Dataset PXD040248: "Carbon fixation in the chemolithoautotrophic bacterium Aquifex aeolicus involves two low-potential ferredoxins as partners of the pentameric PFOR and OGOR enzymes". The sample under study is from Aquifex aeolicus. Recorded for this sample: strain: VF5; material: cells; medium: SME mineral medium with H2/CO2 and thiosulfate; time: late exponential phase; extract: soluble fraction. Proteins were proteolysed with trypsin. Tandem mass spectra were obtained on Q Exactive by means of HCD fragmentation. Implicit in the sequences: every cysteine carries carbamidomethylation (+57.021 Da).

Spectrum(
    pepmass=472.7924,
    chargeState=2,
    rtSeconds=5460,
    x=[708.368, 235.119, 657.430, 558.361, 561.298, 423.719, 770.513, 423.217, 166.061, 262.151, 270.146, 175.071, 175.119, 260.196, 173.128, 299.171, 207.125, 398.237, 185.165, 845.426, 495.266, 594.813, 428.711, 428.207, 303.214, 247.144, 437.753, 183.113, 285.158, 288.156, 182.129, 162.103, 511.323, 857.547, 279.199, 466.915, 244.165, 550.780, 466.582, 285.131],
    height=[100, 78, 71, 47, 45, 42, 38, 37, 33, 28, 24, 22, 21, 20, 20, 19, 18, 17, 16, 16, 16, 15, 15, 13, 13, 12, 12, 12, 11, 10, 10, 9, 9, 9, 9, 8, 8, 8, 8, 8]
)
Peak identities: 260.196 = y2; 558.361 = y5; 657.430 = y6; 770.513 = y7; 857.547 = y8; 175.071 = b2; 288.156 = b3; 270.146 = b3-H2O; 285.158 = internal-VNA; 299.171 = internal-NAI; 398.237 = internal-LVNA
Proposed sequence: SSLVNAILK, probability 0.99
Chemical formula: C42H77N11O13; Calculated monoisotopic mass: 943.5702 Da; Precursor error: +0.0 ppm; Share of listed intensity explained: 31%; Backbone bonds with an ion: 5 of 8; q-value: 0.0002; From protein: GTPase Der (der, O67749); Protein positions: 188-196; Protein's organism: Aquifex aeolicus; Neutral mass: 943.570 Da; Stretches of unproven order: N5-I7, L8-K9